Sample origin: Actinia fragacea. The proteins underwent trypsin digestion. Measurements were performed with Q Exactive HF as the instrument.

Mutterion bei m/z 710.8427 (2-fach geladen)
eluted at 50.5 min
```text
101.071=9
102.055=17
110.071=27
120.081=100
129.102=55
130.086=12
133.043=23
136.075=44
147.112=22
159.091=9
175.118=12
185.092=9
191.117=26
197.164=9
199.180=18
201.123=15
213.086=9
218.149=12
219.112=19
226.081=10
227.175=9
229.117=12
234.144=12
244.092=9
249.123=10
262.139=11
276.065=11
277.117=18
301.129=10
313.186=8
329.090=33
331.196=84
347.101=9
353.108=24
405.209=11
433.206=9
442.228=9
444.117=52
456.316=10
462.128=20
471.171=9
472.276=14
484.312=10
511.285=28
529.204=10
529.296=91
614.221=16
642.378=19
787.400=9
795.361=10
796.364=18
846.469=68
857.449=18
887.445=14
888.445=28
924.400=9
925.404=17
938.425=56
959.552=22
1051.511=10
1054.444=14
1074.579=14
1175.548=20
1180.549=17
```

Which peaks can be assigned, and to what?
147.112  y1+
234.144  y2+
331.196  y3+
529.296  y5+
642.378  y6+
846.469  y8+
959.552  y9+
1074.579  y10+
347.101  b3+
462.128  b4+
129.102  y1-H2O+
130.086  y1-NH3+
313.186  y3-H2O+
511.285  y5-H2O+
329.090  b3-H2O+
444.117  b4-H2O+
614.221  b6-H2O+
102.055  a1+
185.092  int. PS
201.123  int. DI-CO
229.117  int. DI
276.065  int. C[Carbamidomethyl]D
433.206  int. DIGF
120.081  imm. F
133.043  imm. C(cam)

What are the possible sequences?
EGC[Carbamidomethyl]DIGFIPTPSK (prob. 0.99)

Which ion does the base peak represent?
m/z 120.081, ion imm. F, the immonium ion of phenylalanine.